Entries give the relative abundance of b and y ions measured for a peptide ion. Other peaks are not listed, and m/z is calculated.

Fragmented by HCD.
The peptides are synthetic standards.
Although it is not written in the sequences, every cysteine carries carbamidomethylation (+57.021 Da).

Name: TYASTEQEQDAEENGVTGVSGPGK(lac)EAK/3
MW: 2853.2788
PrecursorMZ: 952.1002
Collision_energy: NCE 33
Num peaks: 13
147.113 9 y1
218.150 6 y2
265.118 21 b2
336.155 15 b3
347.193 7 y3
351.195 7 y6++
701.383 29 y6
758.404 54 y7
781.336 8 b7
845.436 100 y8
944.505 7 y9
1001.526 52 y10
1102.574 79 y11

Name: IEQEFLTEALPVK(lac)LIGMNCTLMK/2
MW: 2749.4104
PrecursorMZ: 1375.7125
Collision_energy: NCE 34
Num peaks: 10
147.113 22 y1
243.134 73 b2
278.153 39 y2
371.193 100 b3
391.237 33 y3
492.285 40 y4
500.235 58 b4
647.304 50 b5
861.435 25 b7
954.421 51 y8

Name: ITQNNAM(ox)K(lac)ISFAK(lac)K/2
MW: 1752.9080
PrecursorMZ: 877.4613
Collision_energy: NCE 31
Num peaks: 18
147.113 54 y1
215.139 30 b2
343.198 8 b3
347.229 45 y2
418.266 55 y3
457.241 9 b4
556.805 2 y8++
565.334 40 y4
571.283 2 b5
642.321 7 b6
649.345 6 y10++
652.366 100 y5
765.451 22 y6
965.567 14 y7
989.472 7 b8
1183.639 12 y9
1297.682 21 y10
1411.725 14 y11

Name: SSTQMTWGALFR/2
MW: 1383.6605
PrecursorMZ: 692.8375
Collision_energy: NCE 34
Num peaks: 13
175.071 9 b2
175.119 37 y1
322.187 13 y2
404.178 5 b4
435.271 13 y3
491.252 12 y8++
506.309 11 y4
563.330 60 y5
749.409 70 y6
850.457 100 y7
981.497 92 y8
1109.556 25 y9
1210.604 9 y10

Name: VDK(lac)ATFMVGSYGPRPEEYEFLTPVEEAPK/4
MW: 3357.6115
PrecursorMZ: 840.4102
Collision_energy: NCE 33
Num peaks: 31
147.113 7 y1
215.103 12 b2
244.166 27 y2
315.203 11 y3
385.208 37 y7++
415.219 34 b3
435.732 8 y8++
444.245 9 y4
482.744 3 b8++
486.256 12 b4
511.255 3 b9++
573.288 14 y5
587.304 5 b5
672.356 14 y6
734.372 13 b6
769.409 100 y7
830.395 2 b21+++
839.917 6 b15++
840.904 2 y14++
865.412 13 b7
870.457 46 y8
964.481 7 b8
968.959 3 b17++
983.541 13 y9
1016.007 3 y17++
1021.502 4 b9
1044.518 7 y18++
1050.491 3 b18++
1108.534 3 b10
1130.609 8 y10
1198.076 4 y21++

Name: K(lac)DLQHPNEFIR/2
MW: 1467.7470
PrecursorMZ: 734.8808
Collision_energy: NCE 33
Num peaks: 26
175.119 11 y1
288.203 2 y2
316.150 23 b2
388.208 2 y6++
429.234 21 b3
435.271 6 y3
456.738 10 y7++
517.749 1 b8++
520.767 1 y8++
557.293 9 b4
564.314 2 y4
577.309 6 y9++
591.283 1 b9++
634.823 4 y10++
678.357 4 y5
694.352 14 b5
775.410 100 y6
791.405 1 b6
905.448 1 b7
912.469 42 y7
1034.490 2 b8
1040.527 10 y8
1153.611 6 y9
1181.559 3 b9
1268.638 4 y10
1294.643 2 b10

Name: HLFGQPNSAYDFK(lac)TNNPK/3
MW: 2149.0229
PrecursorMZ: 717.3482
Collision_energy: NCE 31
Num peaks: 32
147.113 21 y1
244.166 39 y2
251.150 44 b2
292.153 3 b5++
340.679 5 b6++
358.208 30 y3
387.211 7 y6++
397.701 11 b7++
398.219 15 b3
441.217 35 b8++
455.240 16 b4
460.745 19 y7++
472.251 42 y4
573.299 71 y5
583.299 100 b5
680.352 4 b6
689.315 1 b12++
773.415 30 y6
784.373 4 y13++
794.394 15 b7
839.897 5 b14++
881.426 10 b8
920.484 31 y7
950.447 1 y16++
952.464 26 b9
1035.510 53 y8
1198.574 30 y9
1230.554 9 b11
1269.611 6 y10
1356.643 3 y11
1377.622 2 b12
1470.686 2 y12